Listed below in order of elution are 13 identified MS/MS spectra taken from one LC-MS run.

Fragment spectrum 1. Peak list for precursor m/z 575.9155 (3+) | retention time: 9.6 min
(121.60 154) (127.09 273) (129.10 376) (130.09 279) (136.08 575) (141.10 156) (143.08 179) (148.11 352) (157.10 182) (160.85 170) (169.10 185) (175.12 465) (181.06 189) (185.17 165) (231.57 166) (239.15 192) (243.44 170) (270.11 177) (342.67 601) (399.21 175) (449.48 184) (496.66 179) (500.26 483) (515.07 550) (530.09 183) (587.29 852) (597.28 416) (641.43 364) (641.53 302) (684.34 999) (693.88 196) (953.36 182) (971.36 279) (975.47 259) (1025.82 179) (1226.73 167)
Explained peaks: 127.09: a(2), 175.12: y(1), 342.67: y(8)²⁺, 500.26: y(6), 587.29: y(7), 684.34: y(8), 971.36: b(10)
Candidate peptides:
* GPGDGAEEEEAPSGGPGGR (0.90)

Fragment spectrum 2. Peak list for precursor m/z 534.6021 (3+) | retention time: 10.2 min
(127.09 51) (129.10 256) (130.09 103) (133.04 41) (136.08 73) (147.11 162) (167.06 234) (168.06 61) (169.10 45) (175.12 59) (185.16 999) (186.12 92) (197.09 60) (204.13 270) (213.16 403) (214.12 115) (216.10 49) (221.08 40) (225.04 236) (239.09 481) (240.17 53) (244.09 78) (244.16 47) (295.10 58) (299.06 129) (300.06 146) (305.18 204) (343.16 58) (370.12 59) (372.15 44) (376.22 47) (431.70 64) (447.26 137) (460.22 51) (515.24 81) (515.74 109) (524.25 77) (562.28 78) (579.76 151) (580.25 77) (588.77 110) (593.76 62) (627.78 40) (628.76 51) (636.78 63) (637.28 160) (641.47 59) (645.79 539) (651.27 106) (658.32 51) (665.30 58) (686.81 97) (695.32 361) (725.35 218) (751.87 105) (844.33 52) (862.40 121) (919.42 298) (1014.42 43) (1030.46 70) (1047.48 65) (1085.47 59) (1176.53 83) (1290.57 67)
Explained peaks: 129.10: y(1)-H2O, 130.09: y(1)-NH3, 136.08: imm Y, 147.11: y(1), 185.16: a(2), 186.12: y(2)-H2O, 204.13: y(2), 213.16: b(2), 214.12: int VN, 216.10: int NE-CO, 244.09: int NE, 305.18: y(3), 343.16: int VNE, 372.15: int NEQ, 376.22: y(4), 431.70: y(8)²⁺, 447.26: y(5), 460.22: y(9)²⁺, 515.24: y(10)-H2O²⁺, 524.25: y(10)²⁺, 562.28: y(6), 579.76: y(11)-H2O²⁺, 580.25: y(11)-NH3²⁺, 588.77: y(11)²⁺, 636.78: y(12)-H2O²⁺, 637.28: y(12)-NH3²⁺, 645.79: y(12)²⁺, 686.81: y(13)-NH3²⁺, 695.32: y(13)²⁺, 725.35: y(7), 751.87: y(14)²⁺, 862.40: y(8), 919.42: y(9), 1030.46: y(10)-NH3, 1047.48: y(10), 1176.53: y(11), 1290.57: y(12)
Candidate peptides:
* VLVNEQGHYDAATGK (0.99)

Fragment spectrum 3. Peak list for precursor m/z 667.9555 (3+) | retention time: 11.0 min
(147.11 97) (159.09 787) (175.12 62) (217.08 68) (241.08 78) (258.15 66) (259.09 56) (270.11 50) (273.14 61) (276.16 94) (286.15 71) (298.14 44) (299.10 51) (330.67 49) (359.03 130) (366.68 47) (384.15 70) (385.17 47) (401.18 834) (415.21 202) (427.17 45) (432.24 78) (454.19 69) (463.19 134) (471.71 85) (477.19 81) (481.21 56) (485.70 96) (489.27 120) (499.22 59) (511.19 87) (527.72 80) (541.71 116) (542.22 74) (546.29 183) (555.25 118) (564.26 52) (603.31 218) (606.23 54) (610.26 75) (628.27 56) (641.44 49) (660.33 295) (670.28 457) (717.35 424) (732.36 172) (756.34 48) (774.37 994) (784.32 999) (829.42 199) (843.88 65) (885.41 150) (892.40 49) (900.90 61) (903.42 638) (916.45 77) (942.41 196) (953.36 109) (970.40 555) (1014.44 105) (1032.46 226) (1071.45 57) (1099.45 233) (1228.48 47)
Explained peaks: 147.11: y(1), 159.09: imm W, 241.08: int EE-H2O, 258.15: y(2)-H2O, 259.09: int EE, 270.11: int DPG, 276.16: y(2), 286.15: b(2), 330.67: y(8)²⁺, 384.15: b(3)-NH3, 401.18: b(3), 415.21: y(4)-NH3, 432.24: y(4), 477.19: b(8)-NH3²⁺, 485.70: b(8)²⁺, 489.27: y(5), 541.71: b(9)-NH3²⁺, 546.29: y(6), 555.25: b(5), 603.31: y(7), 606.23: b(10)-NH3²⁺, 660.33: y(8), 670.28: b(6), 717.35: y(9), 774.37: y(10), 784.32: b(7), 885.41: y(11)-H2O, 903.42: y(11), 942.41: a(8), 970.40: b(8), 1014.44: y(12)-H2O, 1032.46: y(12), 1071.45: a(9), 1099.45: b(9), 1228.48: b(10)
Candidate peptides:
* REDPGDNWEEGGGGGGGVEK (0.99)

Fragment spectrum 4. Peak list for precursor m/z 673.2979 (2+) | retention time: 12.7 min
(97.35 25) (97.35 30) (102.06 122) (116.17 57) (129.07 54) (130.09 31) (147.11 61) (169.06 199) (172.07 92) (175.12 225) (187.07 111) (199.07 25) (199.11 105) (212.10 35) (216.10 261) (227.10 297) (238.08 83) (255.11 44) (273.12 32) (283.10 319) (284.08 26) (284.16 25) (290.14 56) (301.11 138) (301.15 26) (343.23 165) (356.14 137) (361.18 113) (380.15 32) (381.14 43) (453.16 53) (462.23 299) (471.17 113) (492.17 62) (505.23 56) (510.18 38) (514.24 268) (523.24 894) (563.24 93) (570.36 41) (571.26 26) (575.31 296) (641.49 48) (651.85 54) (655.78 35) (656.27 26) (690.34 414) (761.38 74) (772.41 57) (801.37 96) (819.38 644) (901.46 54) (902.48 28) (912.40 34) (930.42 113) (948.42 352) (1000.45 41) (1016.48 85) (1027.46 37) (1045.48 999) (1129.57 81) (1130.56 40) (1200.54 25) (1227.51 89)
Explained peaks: 102.06: a(1), 169.06: b(2)-H2O, 172.07: int GN, 175.12: y(1), 187.07: b(2), 199.11: int PE-CO, 212.10: int NP, 227.10: int PE, 273.12: a(3), 283.10: b(3)-H2O, 284.08: b(3)-NH3, 290.14: y(2), 301.11: b(3), 356.14: int PEE, 361.18: y(3), 380.15: b(4)-H2O, 381.14: b(4)-NH3, 462.23: y(4), 471.17: int PEED, 510.18: b(5)-NH3, 514.24: y(9)-H2O²⁺, 523.24: y(9)²⁺, 571.26: y(10)-H2O²⁺, 575.31: y(5), 690.34: y(6), 801.37: y(7)-H2O, 819.38: y(7), 930.42: y(8)-H2O, 948.42: y(8), 1027.46: y(9)-H2O, 1045.48: y(9)
Candidate peptides:
* EGNPEEDLTADR (0.99)

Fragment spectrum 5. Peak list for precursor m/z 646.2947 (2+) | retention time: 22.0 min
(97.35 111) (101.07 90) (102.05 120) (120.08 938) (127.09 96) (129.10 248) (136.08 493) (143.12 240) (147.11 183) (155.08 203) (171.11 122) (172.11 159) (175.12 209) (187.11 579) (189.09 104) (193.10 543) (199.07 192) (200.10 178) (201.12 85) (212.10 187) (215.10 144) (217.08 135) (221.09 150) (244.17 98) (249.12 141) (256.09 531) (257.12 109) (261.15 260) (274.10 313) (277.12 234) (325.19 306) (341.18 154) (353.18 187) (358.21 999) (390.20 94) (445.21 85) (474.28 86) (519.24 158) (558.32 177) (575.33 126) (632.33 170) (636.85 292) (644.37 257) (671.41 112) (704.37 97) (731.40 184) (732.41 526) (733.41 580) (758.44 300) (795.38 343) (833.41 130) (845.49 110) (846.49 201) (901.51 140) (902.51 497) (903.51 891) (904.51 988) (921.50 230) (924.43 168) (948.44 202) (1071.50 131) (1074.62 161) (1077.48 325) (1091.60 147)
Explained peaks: 102.05: imm E, 120.08: imm F, 129.10: y(1)-H2O, 136.08: imm Y, 147.11: y(1), 193.10: a(2), 221.09: b(2), 261.15: y(2), 390.20: y(3), 519.24: y(4), 632.33: y(5), 795.38: y(6), 924.43: y(7), 1071.50: y(8)
Candidate peptides:
* GYFEYIEENK (0.99)
Looks chimeric with: QAGLYSISLPNK/2 at m/z 645.85, with 200.10: b(2), 257.12: b(3), 358.21: y(3), 558.32: y(5), 671.41: y(6), 758.44: y(7), 921.50: y(8), 1091.60: y(10)

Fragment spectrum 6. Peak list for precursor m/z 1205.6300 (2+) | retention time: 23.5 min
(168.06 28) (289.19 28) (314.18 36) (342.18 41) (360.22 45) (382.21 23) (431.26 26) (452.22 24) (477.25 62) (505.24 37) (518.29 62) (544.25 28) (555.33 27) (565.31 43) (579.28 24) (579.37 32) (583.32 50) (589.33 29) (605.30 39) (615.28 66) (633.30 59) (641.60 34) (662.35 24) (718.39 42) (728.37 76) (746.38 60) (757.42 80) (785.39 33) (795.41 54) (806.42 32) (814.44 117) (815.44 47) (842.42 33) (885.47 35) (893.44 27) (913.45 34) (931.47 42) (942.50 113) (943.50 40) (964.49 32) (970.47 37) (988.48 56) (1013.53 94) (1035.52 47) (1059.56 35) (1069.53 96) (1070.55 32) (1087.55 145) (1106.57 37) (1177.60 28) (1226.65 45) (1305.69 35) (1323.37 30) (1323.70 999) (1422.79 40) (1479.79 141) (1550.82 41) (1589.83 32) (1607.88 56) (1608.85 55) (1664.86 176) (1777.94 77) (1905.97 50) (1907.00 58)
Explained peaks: 289.19: y(3), 360.22: y(4), 382.21: int PGGVA, 431.26: y(5), 477.25: a(6), 505.24: b(6), 518.29: y(6), 544.25: b(7)-H2O, 589.33: y(7), 605.30: a(8), 615.28: b(8)-H2O, 633.30: b(8), 662.35: y(17)²⁺, 718.39: a(9), 728.37: b(9)-H2O, 746.38: b(9), 757.42: y(9), 785.39: b(10)-H2O, 795.41: y(21)-H2O²⁺, 814.44: y(10), 842.42: b(11)-H2O, 885.47: y(11), 913.45: b(12)-H2O, 931.47: b(12), 942.50: y(12), 970.47: b(13)-H2O, 988.48: b(13), 1013.53: y(13), 1059.56: a(14), 1069.53: b(14)-H2O, 1087.55: b(14), 1226.65: y(16), 1305.69: y(17)-H2O, 1323.70: y(17), 1422.79: y(18), 1479.79: y(19), 1550.82: y(20), 1589.83: y(21)-H2O, 1664.86: y(22), 1777.94: y(23)
Candidate peptides:
* YGAGGVGALGGAGVPGGVAGAGPAASAAAAK (0.99)

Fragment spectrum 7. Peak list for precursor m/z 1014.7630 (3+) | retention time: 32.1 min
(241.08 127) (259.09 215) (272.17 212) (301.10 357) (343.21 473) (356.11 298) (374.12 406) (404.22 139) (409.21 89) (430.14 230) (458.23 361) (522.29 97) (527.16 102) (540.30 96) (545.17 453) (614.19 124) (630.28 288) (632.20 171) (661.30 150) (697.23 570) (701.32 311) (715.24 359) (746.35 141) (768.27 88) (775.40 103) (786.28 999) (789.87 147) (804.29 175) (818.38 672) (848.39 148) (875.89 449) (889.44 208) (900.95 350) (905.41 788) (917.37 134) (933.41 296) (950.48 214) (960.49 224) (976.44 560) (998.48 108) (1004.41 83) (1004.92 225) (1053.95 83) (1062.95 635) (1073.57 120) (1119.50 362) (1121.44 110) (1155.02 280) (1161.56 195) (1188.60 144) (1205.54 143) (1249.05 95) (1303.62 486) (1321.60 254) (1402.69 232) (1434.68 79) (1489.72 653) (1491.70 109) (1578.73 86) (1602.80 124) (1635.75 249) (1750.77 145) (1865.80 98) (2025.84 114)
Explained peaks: 272.17: y(2), 343.21: y(3), 404.22: int KAGF, 458.23: y(4), 630.28: y(6), 701.32: y(7), 789.87: y(16)²⁺, 848.39: y(8), 905.41: y(9), 976.44: y(10), 1434.68: y(14), 1578.73: y(16)
Candidate peptides:
* [Acetyl]-C[Carbamidomethyl]EEETTALVC[Carbamidomethyl]DNGSGLC[Carbamidomethyl]KAGFAGDDAPR (0.85)
* anything else (0.15)

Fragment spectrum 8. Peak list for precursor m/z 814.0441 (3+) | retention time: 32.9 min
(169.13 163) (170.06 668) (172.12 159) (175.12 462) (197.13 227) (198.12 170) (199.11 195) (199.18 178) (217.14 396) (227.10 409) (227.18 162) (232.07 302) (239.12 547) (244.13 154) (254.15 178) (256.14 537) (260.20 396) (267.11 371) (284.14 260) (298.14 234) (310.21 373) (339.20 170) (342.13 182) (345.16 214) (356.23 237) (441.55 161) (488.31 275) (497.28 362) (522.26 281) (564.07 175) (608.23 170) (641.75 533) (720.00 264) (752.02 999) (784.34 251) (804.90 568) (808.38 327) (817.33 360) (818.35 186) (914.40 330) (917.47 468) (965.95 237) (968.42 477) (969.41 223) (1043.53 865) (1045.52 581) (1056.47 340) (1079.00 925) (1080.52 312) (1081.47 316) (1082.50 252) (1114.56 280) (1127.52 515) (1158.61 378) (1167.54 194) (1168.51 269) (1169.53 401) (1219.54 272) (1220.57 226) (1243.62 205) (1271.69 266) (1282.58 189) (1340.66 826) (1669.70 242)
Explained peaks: 256.14: a(2), 260.20: y(2), 284.14: b(2), 298.14: int PEA, 342.13: int PED, 488.31: y(4), 522.26: y(9)²⁺, 752.02: y(20)³⁺, 808.38: precursor-NH3³⁺, 965.95: y(17)²⁺, 968.42: b(17)-NH3²⁺, 1043.53: y(9), 1079.00: y(19)²⁺, 1114.56: y(10), 1127.52: y(20)²⁺, 1243.62: y(11), 1340.66: y(12)
Candidate peptides:
* WPPEDEMSKPEAPEDVDLDLK (0.90)

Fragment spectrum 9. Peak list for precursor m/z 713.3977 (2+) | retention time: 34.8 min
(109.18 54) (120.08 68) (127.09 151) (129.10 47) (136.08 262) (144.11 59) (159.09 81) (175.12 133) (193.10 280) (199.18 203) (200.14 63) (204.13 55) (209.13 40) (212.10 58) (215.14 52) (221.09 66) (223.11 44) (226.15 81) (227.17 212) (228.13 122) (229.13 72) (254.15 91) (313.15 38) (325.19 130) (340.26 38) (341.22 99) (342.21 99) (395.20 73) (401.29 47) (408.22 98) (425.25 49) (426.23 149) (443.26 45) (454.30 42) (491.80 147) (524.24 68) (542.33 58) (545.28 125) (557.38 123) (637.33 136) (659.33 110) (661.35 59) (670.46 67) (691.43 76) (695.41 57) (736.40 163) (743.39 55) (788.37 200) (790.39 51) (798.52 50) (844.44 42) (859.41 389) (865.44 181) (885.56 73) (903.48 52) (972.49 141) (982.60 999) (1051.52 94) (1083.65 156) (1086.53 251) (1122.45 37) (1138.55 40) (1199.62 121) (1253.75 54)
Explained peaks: 175.12: y(1), 199.18: a(2), 227.17: b(2), 229.13: y(2)-NH3, 340.26: b(3), 341.22: int LLN, 454.30: b(4), 545.28: y(5), 659.33: y(6), 788.37: y(7), 859.41: y(8), 972.49: y(9), 1086.53: y(10), 1199.62: y(11)
Candidate peptides:
* LLLNLAENPAMAR (0.99)
Looks chimeric with: DDGSWEVIEGYR/2 at m/z 713.32, with 524.24: y(4), 637.33: y(5), 736.40: y(6), 865.44: y(7), 1051.52: y(8), 1138.55: y(9)

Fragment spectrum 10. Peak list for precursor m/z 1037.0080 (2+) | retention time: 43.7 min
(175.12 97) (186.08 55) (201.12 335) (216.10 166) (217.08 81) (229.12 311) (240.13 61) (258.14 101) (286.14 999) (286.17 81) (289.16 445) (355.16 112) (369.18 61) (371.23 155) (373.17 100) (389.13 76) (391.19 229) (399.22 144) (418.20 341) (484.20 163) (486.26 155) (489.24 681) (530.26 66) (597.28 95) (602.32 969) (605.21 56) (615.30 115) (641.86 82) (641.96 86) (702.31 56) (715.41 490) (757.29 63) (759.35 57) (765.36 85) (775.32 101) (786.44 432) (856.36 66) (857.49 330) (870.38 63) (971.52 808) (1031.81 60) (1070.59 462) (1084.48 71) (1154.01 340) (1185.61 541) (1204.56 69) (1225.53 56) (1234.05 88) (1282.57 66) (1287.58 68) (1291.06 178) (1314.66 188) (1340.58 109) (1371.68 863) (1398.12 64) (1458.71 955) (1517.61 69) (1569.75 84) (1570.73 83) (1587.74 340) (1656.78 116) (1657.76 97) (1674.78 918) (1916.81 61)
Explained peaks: 175.12: y(1), 201.12: a(2), 217.08: int SE, 229.12: b(2), 258.14: a(3), 286.14: b(3), 289.16: y(3), 371.23: a(4), 389.13: int SGED, 399.22: b(4), 418.20: y(4), 486.26: b(5), 489.24: y(5), 597.28: b(6)-H2O, 602.32: y(6), 615.30: b(6), 715.41: y(7), 759.35: b(8), 786.44: y(8), 857.49: y(9), 870.38: b(9)-H2O, 971.52: y(10), 1070.59: y(11), 1084.48: b(11)-H2O, 1185.61: y(12), 1287.58: b(13), 1314.66: y(13), 1340.58: b(14)-H2O, 1371.68: y(14), 1458.71: y(15), 1569.75: y(16)-H2O, 1570.73: y(16)-NH3, 1587.74: y(16), 1656.78: y(17)-H2O, 1657.76: y(17)-NH3, 1674.78: y(17)
Candidate peptides:
* DLGLSESGEDVNAAILAEGGR (0.99)

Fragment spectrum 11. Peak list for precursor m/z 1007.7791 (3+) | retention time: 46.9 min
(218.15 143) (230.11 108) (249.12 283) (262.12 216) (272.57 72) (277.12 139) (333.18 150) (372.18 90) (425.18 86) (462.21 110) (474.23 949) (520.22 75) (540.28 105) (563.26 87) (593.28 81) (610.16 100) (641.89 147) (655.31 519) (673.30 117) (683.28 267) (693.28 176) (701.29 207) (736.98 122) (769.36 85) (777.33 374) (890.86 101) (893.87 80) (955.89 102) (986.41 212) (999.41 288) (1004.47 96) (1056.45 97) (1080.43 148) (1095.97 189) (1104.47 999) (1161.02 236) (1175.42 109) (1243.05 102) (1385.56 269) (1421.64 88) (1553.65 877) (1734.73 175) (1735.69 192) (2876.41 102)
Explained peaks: 249.12: a(2), 262.12: int FN, 277.12: b(2), 425.18: int FNY, 474.23: y(4), 520.22: b(4)-H2O, 540.28: int PLSNQ, 655.31: int PLSNQD, 683.28: b(5)-H2O, 693.28: y(11)²⁺, 701.29: b(5), 777.33: y(13)²⁺, 955.89: y(16)²⁺, 999.41: y(17)²⁺, 1095.97: y(19)-NH3²⁺, 1104.47: y(19)²⁺, 1161.02: y(20)²⁺, 1175.42: y(9), 1385.56: y(11), 1553.65: y(13)
Candidate peptides:
* EFFNYLPLSNQDPAPIC[Carbamidomethyl]EC[Carbamidomethyl]HDPSDR (0.90)

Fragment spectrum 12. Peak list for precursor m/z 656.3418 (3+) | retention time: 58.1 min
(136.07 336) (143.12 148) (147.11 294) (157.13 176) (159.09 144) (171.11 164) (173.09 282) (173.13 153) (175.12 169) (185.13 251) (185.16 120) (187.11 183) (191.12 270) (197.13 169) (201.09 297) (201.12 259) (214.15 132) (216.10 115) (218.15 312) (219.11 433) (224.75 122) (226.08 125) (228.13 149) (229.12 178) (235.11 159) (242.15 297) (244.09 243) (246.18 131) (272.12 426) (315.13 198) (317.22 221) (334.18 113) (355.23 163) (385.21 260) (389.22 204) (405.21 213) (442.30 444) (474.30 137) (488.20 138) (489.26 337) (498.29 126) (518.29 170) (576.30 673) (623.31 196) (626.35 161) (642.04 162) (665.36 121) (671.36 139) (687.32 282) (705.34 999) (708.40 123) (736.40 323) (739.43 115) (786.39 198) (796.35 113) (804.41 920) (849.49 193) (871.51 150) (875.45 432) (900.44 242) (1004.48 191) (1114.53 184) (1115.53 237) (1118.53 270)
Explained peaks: 136.07: imm Y, 143.12: int LG-CO, 147.11: y(1), 157.13: int AL-CO, 171.11: int LG, 173.09: int EA-CO, 185.13: int AL, 191.12: a(2), 201.09: int EA, 201.12: y(2)-NH3, 216.10: int NE-CO, 218.15: y(2), 219.11: b(2), 226.08: int NE-H2O, 228.13: int IN, 229.12: int VE, 235.11: int YA, 242.15: int ALG, 244.09: int NE, 272.12: int GDV, 315.13: int NEA, 317.22: y(3), 334.18: int GIY, 355.23: int ALGI, 389.22: b(4), 405.21: int GIYA, 489.26: y(5), 576.30: y(6), 665.36: b(6), 687.32: y(7)-H2O, 705.34: y(7), 736.40: b(7), 786.39: y(8)-H2O, 804.41: y(8), 849.49: b(8), 875.45: y(9), 1004.48: y(10), 1118.53: y(11)
Candidate peptides:
* FALGIYAINEAVESGDVAK (0.99)

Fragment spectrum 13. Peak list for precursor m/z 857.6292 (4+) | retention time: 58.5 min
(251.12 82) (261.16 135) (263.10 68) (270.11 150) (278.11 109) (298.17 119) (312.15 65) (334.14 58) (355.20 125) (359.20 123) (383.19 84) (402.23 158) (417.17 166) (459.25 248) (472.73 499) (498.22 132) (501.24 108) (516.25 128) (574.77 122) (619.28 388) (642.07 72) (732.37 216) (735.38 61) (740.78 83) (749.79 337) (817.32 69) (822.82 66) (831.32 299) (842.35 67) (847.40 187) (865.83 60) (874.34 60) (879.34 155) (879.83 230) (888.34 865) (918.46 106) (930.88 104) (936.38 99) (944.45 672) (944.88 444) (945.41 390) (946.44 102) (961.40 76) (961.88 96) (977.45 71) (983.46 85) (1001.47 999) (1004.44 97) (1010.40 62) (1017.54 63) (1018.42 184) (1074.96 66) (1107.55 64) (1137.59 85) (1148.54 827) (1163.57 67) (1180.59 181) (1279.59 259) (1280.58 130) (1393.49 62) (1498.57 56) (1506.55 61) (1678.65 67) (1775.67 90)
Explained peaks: 261.16: b(2), 270.11: int PDG, 278.11: int YN, 383.19: int PDGL, 402.23: y(4), 417.17: int FPDG, 459.25: y(5), 472.73: y(9)²⁺, 498.22: int PDGLD, 501.24: y(10)²⁺, 574.77: y(11)²⁺, 619.28: y(6), 732.37: y(7), 847.40: y(8), 944.45: y(9), 961.40: b(17)²⁺, 983.46: y(10)-H2O, 1001.47: y(10), 1018.42: b(18)²⁺, 1074.96: b(19)²⁺, 1148.54: y(11)
Candidate peptides:
* LFPDGLDQTDMHGDSEYNIMFGPDIC[Carbamidomethyl]GPGTK (0.90)

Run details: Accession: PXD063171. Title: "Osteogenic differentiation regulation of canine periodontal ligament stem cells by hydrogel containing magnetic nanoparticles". Species sampled: Canis lupus lupus. The sample: material: periodontal ligament stem cells. Protease: trypsin. The experiment used Q Exactive as its mass spectrometer.